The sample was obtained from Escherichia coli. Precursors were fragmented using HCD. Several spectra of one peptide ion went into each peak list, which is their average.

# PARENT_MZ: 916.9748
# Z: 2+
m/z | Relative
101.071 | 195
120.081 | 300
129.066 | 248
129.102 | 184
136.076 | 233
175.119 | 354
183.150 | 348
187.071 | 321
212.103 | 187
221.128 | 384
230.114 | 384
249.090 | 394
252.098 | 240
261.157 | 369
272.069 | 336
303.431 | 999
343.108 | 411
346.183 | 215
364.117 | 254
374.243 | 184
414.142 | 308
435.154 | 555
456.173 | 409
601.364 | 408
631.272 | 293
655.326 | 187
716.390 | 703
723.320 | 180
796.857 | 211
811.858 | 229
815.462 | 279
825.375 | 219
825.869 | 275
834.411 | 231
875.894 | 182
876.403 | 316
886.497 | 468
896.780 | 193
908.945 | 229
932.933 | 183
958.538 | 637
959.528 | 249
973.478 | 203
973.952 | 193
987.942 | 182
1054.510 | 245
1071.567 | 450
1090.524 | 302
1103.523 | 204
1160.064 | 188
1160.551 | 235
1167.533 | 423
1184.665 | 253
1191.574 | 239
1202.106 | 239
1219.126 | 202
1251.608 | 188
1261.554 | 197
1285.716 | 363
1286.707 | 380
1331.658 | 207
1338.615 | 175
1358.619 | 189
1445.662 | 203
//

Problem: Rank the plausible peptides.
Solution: {"M[Oxidation]TDALTLNAAVN[Deamidated]NLLNK": 0.95}

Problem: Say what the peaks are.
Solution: 129.102 (y1-H2O), 249.090 (b2), 261.157 (y2), 364.117 (b3), 374.243 (y3), 435.154 (b4), 601.364 (y5), 631.272 (b6-H2O), 716.390 (y6), 815.462 (y7), 876.403 (b8), 886.497 (y8), 1071.567 (y10), 1184.665 (y11), 1285.716 (y12), 1286.707 (y12 isotope)

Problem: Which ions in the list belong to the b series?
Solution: b2, b3, b4 and b8.

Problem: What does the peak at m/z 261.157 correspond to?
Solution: For m/z 261.157, the assignment is y2: the last 2 residues (NK), charge 1+.

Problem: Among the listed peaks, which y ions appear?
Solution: y2, y3, y5, y6, y7, y8, y10, y11 and y12.